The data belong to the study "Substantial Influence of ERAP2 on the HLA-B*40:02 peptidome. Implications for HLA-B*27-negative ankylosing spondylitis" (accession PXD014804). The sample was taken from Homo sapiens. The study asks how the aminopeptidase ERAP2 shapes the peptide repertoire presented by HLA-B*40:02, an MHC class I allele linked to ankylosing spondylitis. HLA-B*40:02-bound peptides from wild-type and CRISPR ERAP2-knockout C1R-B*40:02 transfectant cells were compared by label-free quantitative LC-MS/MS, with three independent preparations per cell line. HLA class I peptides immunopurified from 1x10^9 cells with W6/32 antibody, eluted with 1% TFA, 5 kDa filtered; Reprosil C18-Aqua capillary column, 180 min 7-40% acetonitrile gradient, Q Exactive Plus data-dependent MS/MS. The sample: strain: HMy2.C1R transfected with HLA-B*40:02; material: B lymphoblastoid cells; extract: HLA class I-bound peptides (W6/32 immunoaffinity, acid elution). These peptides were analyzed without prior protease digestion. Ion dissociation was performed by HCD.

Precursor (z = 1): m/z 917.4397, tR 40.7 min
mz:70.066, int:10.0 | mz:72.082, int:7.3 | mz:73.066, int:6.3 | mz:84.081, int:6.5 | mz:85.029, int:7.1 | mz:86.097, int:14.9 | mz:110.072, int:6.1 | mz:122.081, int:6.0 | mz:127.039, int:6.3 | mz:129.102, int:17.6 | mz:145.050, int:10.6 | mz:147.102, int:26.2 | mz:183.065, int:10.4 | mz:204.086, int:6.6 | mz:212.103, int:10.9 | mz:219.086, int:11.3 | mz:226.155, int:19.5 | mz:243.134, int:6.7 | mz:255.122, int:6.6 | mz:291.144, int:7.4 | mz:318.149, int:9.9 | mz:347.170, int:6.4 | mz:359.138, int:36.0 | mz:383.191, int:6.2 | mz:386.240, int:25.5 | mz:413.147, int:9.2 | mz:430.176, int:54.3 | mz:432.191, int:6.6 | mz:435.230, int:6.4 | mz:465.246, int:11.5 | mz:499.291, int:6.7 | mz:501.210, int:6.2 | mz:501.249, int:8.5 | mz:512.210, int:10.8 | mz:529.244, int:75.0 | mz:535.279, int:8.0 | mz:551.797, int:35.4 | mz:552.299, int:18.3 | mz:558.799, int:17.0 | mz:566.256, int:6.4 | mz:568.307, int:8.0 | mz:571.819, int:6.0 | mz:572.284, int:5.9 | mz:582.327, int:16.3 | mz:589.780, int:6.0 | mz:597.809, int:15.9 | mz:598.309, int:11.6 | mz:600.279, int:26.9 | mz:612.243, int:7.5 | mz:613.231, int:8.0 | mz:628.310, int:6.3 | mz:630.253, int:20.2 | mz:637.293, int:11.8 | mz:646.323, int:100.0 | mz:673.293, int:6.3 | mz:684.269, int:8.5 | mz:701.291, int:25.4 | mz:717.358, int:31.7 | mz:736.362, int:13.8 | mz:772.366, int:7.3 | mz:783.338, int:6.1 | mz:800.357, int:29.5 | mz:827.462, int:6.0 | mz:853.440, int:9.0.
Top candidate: AEAPNM[Oxidation]AVV
Probability correct: 99%
Modified residues: oxidation on M6; Formula: C38H64N10O14S; Calculated monoisotopic mass: 916.4324 Da; Error: +0.0 ppm; Matched intensity: 53%; Bond coverage: 6 of 8; Protein: G/T mismatch-specific thymine DNA glycosylase (TDG, Q13569); Protein positions: 27-35; Species: Homo sapiens
What each peak is:
mz:70.066, int:10.0, annotation:imm. P | mz:72.082, int:7.3, annotation:imm. V | mz:73.066, int:6.3, annotation:unknown | mz:84.081, int:6.5, annotation:unknown | mz:85.029, int:7.1, annotation:unknown | mz:86.097, int:14.9, annotation:unknown | mz:110.072, int:6.1, annotation:unknown | mz:122.081, int:6.0, annotation:unknown | mz:127.039, int:6.3, annotation:unknown | mz:129.102, int:17.6, annotation:unknown | mz:145.050, int:10.6, annotation:unknown | mz:147.102, int:26.2, annotation:unknown | mz:183.065, int:10.4, annotation:unknown | mz:204.086, int:6.6, annotation:unknown | mz:212.103, int:10.9, annotation:unknown | mz:219.086, int:11.3, annotation:unknown | mz:226.155, int:19.5, annotation:unknown | mz:243.134, int:6.7, annotation:unknown | mz:255.122, int:6.6, annotation:unknown | mz:291.144, int:7.4, annotation:unknown | mz:318.149, int:9.9, annotation:internal M[Oxidation]AV | mz:347.170, int:6.4, annotation:unknown | mz:359.138, int:36.0, annotation:internal PNM[Oxidation] | mz:383.191, int:6.2, annotation:unknown | mz:386.240, int:25.5, annotation:unknown | mz:413.147, int:9.2, annotation:unknown | mz:430.176, int:54.3, annotation:internal APNM[Oxidation] | mz:432.191, int:6.6, annotation:internal NM[Oxidation]AV | mz:435.230, int:6.4, annotation:y4 | mz:465.246, int:11.5, annotation:unknown | mz:499.291, int:6.7, annotation:unknown | mz:501.210, int:6.2, annotation:unknown | mz:501.249, int:8.5, annotation:unknown | mz:512.210, int:10.8, annotation:unknown | mz:529.244, int:75.0, annotation:internal PNM[Oxidation]AV | mz:535.279, int:8.0, annotation:unknown | mz:551.797, int:35.4, annotation:unknown | mz:552.299, int:18.3, annotation:unknown | mz:558.799, int:17.0, annotation:unknown | mz:566.256, int:6.4, annotation:b6-CH4SO | mz:568.307, int:8.0, annotation:unknown | mz:571.819, int:6.0, annotation:unknown | mz:572.284, int:5.9, annotation:unknown | mz:582.327, int:16.3, annotation:y6-CH4SO | mz:589.780, int:6.0, annotation:unknown | mz:597.809, int:15.9, annotation:unknown | mz:598.309, int:11.6, annotation:unknown | mz:600.279, int:26.9, annotation:unknown | mz:612.243, int:7.5, annotation:b6-H2O | mz:613.231, int:8.0, annotation:b6-NH3 | mz:628.310, int:6.3, annotation:unknown | mz:630.253, int:20.2, annotation:b6 | mz:637.293, int:11.8, annotation:b7-CH4SO | mz:646.323, int:100.0, annotation:y6 | mz:673.293, int:6.3, annotation:a7 | mz:684.269, int:8.5, annotation:b7-NH3 | mz:701.291, int:25.4, annotation:b7 | mz:717.358, int:31.7, annotation:y7 | mz:736.362, int:13.8, annotation:b8-CH4SO | mz:772.366, int:7.3, annotation:a8 | mz:783.338, int:6.1, annotation:b8-NH3 | mz:800.357, int:29.5, annotation:b8 | mz:827.462, int:6.0, annotation:unknown | mz:853.440, int:9.0, annotation:prec-CH4SO.